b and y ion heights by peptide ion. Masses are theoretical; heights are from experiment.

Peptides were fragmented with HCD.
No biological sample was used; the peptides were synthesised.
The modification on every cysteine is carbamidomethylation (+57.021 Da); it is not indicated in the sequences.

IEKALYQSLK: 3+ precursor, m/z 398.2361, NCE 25
147.113|27 = y(1)
238.147|1 = y(4)^2+
243.134|12 = b(2)
260.197|9 = y(2)
278.179|2 = b(5)^2+
319.679|9 = y(5)^2+
347.229|41 = y(3)
359.710|3 = b(6)^2+
371.229|2 = b(3)
376.221|1 = y(6)^2+
423.740|3 = b(7)^2+
442.266|12 = b(4)
475.287|40 = y(4)
475.787|58 = y(8)^2+
523.798|2 = b(9)^2+
540.308|100 = y(9)^2+
555.350|11 = b(5)
638.351|56 = y(5)
718.413|5 = b(6)
751.435|27 = y(6)
822.472|66 = y(7)
933.504|4 = b(8)

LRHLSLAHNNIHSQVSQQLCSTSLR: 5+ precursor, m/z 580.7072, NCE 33
175.119|21 = y(1)
288.203|3 = y(2)
362.176|6 = y(6)^2+
375.235|13 = y(3)
386.216|3 = b(10)^3+
396.248|3 = b(7)^2+
464.777|7 = b(8)^2+
469.597|4 = b(12)^3+
476.283|17 = y(4)
498.608|6 = b(13)^3+
521.799|6 = b(9)^2+
541.294|42 = b(14)^3+
563.315|71 = y(5)
574.317|47 = b(15)^3+
578.820|6 = b(10)^2+
603.327|31 = b(16)^3+
635.362|10 = b(11)^2+
646.013|23 = b(17)^3+
688.700|12 = b(18)^3+
703.892|10 = b(12)^2+
723.345|100 = y(6)
747.408|10 = b(13)^2+
791.489|5 = b(7)
811.437|16 = b(14)^2+
836.429|14 = y(7)
860.971|13 = b(15)^2+
904.487|8 = b(16)^2+
968.517|9 = b(17)^2+
1032.546|5 = b(18)^2+

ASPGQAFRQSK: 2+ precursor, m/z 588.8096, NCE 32
147.113|2 = y(1)
159.076|3 = b(2)
234.145|1 = y(2)
313.151|1 = b(4)
362.203|1 = y(3)
432.738|2 = y(7)^2+
441.209|1 = b(5)
461.249|4 = y(8)^2+
509.775|100 = y(9)^2+
512.246|1 = b(6)
515.757|1 = b(10)^2+
518.305|2 = y(4)
553.291|10 = y(10)^2+
665.373|4 = y(5)
736.410|7 = y(6)
815.416|1 = b(8)
864.469|3 = y(7)
921.490|6 = y(8)
943.474|1 = b(9)
1018.543|6 = y(9)
1030.506|1 = b(10)
1105.575|1 = y(10)

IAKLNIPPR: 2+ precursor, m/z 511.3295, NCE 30
175.119|37 = y(1)
185.128|20 = b(2)
272.172|5 = y(2)
313.223|17 = b(3)
369.224|75 = y(3)
419.269|100 = y(7)^2+
426.307|31 = b(4)
454.787|52 = y(8)^2+
482.309|18 = y(4)
540.350|16 = b(5)
596.352|93 = y(5)
653.434|13 = b(6)
709.436|100 = y(6)
837.531|34 = y(7)
908.568|13 = y(8)

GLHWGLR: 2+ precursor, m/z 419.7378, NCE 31
171.113|3 = b(2)
175.119|17 = y(1)
266.156|1 = y(4)^2+
288.203|2 = y(2)
308.172|24 = b(3)
334.685|100 = y(5)^2+
345.224|41 = y(3)
391.227|3 = y(6)^2+
494.251|2 = b(4)
531.304|87 = y(4)
551.273|1 = b(5)
664.357|1 = b(6)
668.363|17 = y(5)